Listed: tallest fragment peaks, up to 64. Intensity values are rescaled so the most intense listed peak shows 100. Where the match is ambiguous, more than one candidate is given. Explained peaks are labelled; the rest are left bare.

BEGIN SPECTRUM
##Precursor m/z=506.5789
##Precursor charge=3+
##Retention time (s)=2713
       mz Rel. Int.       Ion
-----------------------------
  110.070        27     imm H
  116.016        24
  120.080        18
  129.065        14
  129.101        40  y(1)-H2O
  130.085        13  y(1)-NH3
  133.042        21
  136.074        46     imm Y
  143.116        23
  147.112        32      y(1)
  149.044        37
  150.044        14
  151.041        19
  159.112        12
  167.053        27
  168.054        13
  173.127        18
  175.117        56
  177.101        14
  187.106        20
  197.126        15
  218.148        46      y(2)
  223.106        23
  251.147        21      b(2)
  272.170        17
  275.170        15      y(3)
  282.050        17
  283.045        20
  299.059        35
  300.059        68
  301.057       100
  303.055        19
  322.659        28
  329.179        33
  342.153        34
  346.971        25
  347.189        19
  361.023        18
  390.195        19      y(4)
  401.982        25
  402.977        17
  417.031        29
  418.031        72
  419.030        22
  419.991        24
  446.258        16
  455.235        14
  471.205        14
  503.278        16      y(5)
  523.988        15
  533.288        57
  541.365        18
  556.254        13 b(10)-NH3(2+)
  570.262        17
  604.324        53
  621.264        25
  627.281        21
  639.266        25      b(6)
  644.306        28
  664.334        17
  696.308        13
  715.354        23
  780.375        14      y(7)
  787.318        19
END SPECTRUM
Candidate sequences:
  HLEDGSVNYIDGAK (very high, 99%)
PTMs: none
Elemental formula: C65H100N18O24
Backbone bonds with an ion: 8 of 13
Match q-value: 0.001
Measured neutral mass: 1516.715 Da
Order not fixed by the main ion series: H1-L2, E3-S6, N8-Y9
Likely interfering peptide: GFHIDGC[Carbamidomethyl]QASVEAK (3+), giving b(3) 342.153, y(3) 347.189, y(4) 446.258, b(4) 455.235, y(5) 533.288, b(5) 570.262, y(6) 604.324, b(6) 627.281

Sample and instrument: Derived from Arabidopsis thaliana. Conditions of this sample: genotype: PRR9:PRR9-GFP transgenic; material: seedlings; treatment: blue light 40 µmol m-2 s-1; time: 5 h blue light from ZT0 (ZT5); medium: MS medium with 3% sucrose; extract: GFP-Trap immunoprecipitation of PRR9-GFP, on-bead trypsin digest. Peptides were produced with trypsin as the protease. Tandem mass spectra were obtained on Orbitrap Fusion Lumos by means of HCD fragmentation.